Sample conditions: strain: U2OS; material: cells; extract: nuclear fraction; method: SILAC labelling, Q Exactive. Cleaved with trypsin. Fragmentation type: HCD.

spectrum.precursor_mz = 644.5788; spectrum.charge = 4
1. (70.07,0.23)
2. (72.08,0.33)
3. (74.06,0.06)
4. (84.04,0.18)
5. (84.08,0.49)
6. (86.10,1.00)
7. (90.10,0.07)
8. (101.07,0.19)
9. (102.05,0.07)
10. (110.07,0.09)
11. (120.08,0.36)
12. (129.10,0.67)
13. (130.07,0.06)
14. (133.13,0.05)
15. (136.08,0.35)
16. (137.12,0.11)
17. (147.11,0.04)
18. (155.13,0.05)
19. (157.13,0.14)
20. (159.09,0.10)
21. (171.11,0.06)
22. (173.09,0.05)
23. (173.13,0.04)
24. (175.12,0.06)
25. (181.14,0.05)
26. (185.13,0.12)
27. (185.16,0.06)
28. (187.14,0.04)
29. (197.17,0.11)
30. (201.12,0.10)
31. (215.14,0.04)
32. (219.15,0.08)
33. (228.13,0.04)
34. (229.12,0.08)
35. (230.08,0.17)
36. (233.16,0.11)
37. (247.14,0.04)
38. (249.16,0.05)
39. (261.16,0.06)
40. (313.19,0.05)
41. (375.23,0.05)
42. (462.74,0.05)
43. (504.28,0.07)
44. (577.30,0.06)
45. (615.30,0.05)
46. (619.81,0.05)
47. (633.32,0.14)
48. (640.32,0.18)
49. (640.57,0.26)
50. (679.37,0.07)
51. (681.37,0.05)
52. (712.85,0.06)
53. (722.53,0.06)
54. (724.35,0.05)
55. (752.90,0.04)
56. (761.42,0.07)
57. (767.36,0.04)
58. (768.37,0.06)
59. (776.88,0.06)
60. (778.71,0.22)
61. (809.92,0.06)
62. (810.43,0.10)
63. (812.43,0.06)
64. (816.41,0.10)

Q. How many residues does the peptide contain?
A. A total of 20 residues.

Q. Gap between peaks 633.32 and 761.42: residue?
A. Here the gap is 128.10, a match for lysine (K) with its residue mass of 128.09.

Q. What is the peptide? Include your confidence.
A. KIYQDAYRAEWQVYKEEISR (secure)

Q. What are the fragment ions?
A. y1 = 175.12, y3 = 375.23, y4 = 504.28, y5 = 633.32, y6 = 761.42, y7^2 = 462.74, y17^3 = 724.35, y18^3 = 778.71, y19^3 = 816.41, b10^2 = 619.81, b11^2 = 712.85, b12^2 = 776.88, y5-18 = 615.30, b12-17^2 = 768.37, prec-17^4 = 640.32, Imm-V = 72.08, Imm-E-18 = 84.04, Imm-K-17 = 84.08, Imm-L/I = 86.10, Imm-Q = 101.07, Imm-E = 102.05, Imm-Y = 136.08, Imm-W = 159.09, prec-17^4 M+1 = 640.57

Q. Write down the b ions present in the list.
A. b10, b11 and b12.

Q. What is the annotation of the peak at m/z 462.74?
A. That peak, m/z 462.74, is y7^2: the last 7 residues (YKEEISR), charge 2+.